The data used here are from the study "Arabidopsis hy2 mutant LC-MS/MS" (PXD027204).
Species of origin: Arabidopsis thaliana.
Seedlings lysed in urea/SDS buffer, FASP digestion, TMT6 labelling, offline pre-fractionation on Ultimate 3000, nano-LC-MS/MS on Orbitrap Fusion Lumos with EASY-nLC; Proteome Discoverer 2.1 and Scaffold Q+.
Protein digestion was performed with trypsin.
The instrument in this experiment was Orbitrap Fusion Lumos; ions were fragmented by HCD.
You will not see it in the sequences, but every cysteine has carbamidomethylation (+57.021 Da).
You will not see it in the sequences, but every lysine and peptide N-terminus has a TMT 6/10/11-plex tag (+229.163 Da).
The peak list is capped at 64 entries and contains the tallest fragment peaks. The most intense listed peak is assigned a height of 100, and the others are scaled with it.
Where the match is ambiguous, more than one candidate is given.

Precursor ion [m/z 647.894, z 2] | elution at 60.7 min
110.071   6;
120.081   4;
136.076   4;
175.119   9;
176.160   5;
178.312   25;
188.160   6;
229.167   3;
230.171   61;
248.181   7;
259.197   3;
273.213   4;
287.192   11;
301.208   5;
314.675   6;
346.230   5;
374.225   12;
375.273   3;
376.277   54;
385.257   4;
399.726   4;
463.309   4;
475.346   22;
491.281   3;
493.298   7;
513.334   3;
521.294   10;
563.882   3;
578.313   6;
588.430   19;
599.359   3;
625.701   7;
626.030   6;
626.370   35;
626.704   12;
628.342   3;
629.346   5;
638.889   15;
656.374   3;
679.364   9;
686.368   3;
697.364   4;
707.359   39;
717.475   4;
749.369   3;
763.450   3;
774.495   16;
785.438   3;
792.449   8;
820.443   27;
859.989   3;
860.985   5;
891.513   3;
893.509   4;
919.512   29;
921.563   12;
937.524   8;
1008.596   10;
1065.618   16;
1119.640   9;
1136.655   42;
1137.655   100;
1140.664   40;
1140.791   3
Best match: GSFGEIVK
Conf.: 0.99
Molecular formula: C54[13C]8H101N11[15N]2O16
Calculated mass: 1293.7698 Da
Matched intensity: 48%
Bond coverage: 7 of 7
Species: Arabidopsis thaliana
Observed mass: 1293.773 Da
Order not shown by the fragments: none
Annotation: 120.081 is imm F, 230.171 is tag ion, 259.197 is a1, 287.192 is b1, 346.230 is a2, 374.225 is b2, 376.277 is y1, 475.346 is y2, 493.298 is a3, 521.294 is b3, 578.313 is b4, 588.430 is y3, 638.889 is precursor-18^2+, 679.364 is a5, 707.359 is b5, 717.475 is y4, 774.495 is y5, 792.449 is a6, 820.443 is b6, 891.513 is a7, 919.512 is b7, 921.563 is y6, 1008.596 is y7
Further peaks fit a co-eluting peptide: APSNSVMNEEGVDLPR (3+, m/z 648.66): 175.119 is y1, 385.257 is y3, 656.374 is y6, 686.368 is b5, 785.438 is b6